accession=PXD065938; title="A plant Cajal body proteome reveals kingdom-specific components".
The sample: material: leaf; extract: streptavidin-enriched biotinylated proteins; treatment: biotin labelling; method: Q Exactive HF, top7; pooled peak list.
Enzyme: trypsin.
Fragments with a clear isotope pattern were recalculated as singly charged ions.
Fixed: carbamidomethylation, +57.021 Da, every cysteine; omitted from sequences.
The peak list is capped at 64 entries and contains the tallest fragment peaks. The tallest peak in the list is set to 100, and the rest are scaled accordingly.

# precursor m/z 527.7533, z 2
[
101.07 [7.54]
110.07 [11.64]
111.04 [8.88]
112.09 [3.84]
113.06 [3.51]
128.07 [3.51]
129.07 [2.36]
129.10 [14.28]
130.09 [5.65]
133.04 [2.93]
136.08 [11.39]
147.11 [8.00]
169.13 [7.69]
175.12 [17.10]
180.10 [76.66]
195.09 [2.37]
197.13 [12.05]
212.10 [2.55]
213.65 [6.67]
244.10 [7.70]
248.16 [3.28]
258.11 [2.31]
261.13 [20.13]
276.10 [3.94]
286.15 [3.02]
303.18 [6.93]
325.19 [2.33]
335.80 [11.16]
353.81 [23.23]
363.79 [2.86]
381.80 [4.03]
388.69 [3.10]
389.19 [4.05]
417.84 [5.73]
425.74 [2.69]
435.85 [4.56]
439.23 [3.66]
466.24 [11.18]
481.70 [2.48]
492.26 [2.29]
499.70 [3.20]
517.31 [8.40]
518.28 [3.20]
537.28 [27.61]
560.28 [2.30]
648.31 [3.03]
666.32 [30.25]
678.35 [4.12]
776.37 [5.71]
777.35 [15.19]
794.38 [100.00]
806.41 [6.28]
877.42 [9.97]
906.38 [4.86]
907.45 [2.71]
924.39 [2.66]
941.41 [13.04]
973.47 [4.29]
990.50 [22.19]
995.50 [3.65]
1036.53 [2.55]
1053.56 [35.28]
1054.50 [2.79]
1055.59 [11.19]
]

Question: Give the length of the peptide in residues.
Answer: Residues: 8.

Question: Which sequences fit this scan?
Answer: LM[+15.9949]QEAYQR
Reliability: 0.99
Next best: none

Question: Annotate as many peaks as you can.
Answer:
- y1 +R, 175.12
- y2 +Q, 303.18
- y3 +Y, 466.24
- y4 +A, 537.28
- y5 +E, 666.32
- y6 +Q, 794.38
- y7 +M[+15.9949], 941.41
- b2 +LM[+15.9949], 261.13
- b3 +Q, 389.19
- y2-NH3, 286.15
- y5-H2O, 648.31
- y6-H2O, 776.37
- y6-NH3, 777.35
- y6-H2O²⁺, 388.69
- y7-CH4SO, 877.42
- y7-NH3, 924.39
- b2-CH4SO, 197.13
- b3-CH4SO, 325.19
- precursor, 1054.50
- QE internal, 258.11
- M[+15.9949]Q internal, 276.10
- immonium Q, 101.07
- immonium R-NH3, 112.09
- immonium Y, 136.08

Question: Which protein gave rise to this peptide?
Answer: protein-serine/threonine phosphatase (LOC104242279, A0A1U7Y125, Nicotiana sylvestris), residues 260 to 267; it is shared, with other genes numbering 2.

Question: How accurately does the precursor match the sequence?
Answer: That is an error of +0.7 ppm, since the calculated m/z is 527.7529.

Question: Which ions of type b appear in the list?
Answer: b2 and b3.